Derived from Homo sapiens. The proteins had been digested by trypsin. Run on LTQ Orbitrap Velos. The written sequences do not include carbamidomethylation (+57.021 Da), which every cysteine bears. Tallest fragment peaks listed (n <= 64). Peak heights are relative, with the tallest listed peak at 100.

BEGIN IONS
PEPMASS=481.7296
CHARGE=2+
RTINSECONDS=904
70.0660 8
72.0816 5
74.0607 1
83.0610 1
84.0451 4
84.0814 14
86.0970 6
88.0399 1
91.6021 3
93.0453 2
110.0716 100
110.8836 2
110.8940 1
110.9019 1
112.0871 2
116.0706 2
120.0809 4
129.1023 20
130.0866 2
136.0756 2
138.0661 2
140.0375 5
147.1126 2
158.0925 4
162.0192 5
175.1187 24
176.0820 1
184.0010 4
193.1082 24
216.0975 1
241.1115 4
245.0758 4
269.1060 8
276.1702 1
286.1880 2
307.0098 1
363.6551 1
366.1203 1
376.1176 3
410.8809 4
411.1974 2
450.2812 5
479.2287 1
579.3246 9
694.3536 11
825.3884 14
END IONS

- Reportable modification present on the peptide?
  No reportable modification.

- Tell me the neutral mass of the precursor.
  961.445 Da, found by subtracting 1.00728 from the m/z and multiplying the difference by 2.

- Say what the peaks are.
  110.0716 -> imm(H); 175.1187 -> y1; 84.0814 -> imm(K-NH3); 825.3884 -> y6; 694.3536 -> y5; 579.3246 -> y4; 269.1060 -> b2; 450.2812 -> y3; 158.0925 -> y1-NH3; 84.0451 -> imm(E-H2O); 120.0809 -> imm(F); 241.1115 -> a2; 245.0758 -> int(DE); 376.1176 -> int(MDE); 112.0871 -> imm(R-NH3); 286.1880 -> y2-NH3; 366.1203 -> b3-H2O; 276.1702 -> int(FK); 88.0399 -> imm(D)

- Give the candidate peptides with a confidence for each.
  HMDEFKR
Reliability: 0.99
Alternative assignments: none

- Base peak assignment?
  m/z: 110.0716 | Ion: imm(H) | Description: the immonium ion of histidine

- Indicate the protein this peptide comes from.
  Laminin subunit gamma-2 (LAMC2, Q13753), residues 888 to 894.

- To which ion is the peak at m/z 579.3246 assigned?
  The annotation at m/z 579.3246 is y4, which stands for the last 4 residues (EFKR), charge 1+.

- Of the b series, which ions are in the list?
  b2.